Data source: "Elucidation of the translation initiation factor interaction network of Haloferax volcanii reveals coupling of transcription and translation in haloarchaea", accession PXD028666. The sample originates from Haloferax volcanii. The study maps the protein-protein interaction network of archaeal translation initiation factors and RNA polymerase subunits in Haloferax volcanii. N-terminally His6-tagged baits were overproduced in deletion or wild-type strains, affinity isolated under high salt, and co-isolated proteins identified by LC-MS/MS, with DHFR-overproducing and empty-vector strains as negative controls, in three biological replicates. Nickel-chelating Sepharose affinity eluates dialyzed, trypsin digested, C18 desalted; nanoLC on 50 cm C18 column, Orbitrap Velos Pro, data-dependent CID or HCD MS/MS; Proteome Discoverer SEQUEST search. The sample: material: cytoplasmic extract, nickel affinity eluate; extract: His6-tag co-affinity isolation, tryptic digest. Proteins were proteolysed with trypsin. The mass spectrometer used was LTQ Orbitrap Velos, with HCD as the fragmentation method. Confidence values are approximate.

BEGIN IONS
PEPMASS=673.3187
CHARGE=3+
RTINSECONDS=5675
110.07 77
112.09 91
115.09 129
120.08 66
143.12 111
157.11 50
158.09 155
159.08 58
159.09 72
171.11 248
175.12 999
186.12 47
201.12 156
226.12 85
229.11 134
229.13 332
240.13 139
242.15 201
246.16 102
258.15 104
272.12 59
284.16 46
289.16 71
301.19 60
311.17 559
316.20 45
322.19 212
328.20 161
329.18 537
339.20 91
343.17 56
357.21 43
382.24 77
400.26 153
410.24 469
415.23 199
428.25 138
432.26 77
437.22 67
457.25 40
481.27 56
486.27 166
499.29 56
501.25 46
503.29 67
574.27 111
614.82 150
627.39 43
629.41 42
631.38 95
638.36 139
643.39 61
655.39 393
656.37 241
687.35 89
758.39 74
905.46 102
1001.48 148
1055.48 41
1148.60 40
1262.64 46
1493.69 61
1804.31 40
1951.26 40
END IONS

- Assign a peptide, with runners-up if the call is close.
  1) VEAPQTDEGWFALHDFR (very strong, 99%)

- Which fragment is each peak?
  175.12,y1
322.19,y2
201.12,a2
158.09,y1-NH3
229.11,b2
574.27,y4
905.46,y7
112.09,imm R-NH3
687.35,y5
110.07,imm H
758.39,y6
159.09,imm W
437.22,y3
120.08,imm F
1493.69,y12
157.11,y1-H2O

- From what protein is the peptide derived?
  Heme-binding protein (FQA18_01475, A0A558GF54), residues 2 to 18; number of other genes with the same peptide: 2.

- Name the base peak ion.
  The annotation at m/z 175.12 is y1, which stands for the last residue (R), charge 1+.

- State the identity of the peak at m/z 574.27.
  For m/z 574.27, the assignment is y4: the last 4 residues (HDFR), charge 1+.

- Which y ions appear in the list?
  y1, y2, y3, y4, y5, y6, y7 and y12.